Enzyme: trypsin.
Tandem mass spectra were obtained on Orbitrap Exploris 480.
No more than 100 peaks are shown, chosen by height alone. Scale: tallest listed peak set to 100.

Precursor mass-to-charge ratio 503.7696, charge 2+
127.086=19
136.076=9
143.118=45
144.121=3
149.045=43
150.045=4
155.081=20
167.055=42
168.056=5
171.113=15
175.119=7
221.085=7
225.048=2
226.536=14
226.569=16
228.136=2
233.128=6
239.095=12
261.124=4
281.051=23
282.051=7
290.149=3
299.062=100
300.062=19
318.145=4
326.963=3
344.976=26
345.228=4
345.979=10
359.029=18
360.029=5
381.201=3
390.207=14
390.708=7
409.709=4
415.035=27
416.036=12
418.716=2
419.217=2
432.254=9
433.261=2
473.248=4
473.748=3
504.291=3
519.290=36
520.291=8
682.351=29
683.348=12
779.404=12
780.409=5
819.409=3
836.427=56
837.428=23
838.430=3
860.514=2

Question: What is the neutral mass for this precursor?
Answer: That works out to 1005.525 Da: (m/z − 1.00728) × 2.

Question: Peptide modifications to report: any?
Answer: Nope.

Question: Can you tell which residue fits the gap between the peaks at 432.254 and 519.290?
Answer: The observed gap, 87.036, agrees with the residue mass of serine (S), 87.032.

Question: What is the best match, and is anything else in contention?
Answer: AVGPYSSAVR
Match confidence: 0.99
Lower-ranked matches: none

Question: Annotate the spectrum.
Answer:
175.119,y1
345.228,y3
432.254,y4
519.290,y5
682.351,y6
779.404,y7
390.207,y7 2+
836.427,y8
418.716,y8 2+
171.113,b2
228.136,b3
381.201,y7-H2O 2+
409.709,y8-H2O 2+
143.118,a2
318.145,int(GPY)
136.076,imm(Y)
144.121,a2 M+1
390.708,y7 2+ M+1
419.217,y8 2+ M+1
433.261,y4 M+1
520.291,y5 M+1
683.348,y6 M+1
780.409,y7 M+1
837.428,y8 M+1
838.430,y8 M+2

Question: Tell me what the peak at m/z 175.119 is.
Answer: The signal at m/z 175.119 corresponds to y1, namely the last residue (R), charge 1+.

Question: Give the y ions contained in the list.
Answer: y1, y3, y4, y5, y6, y7 and y8.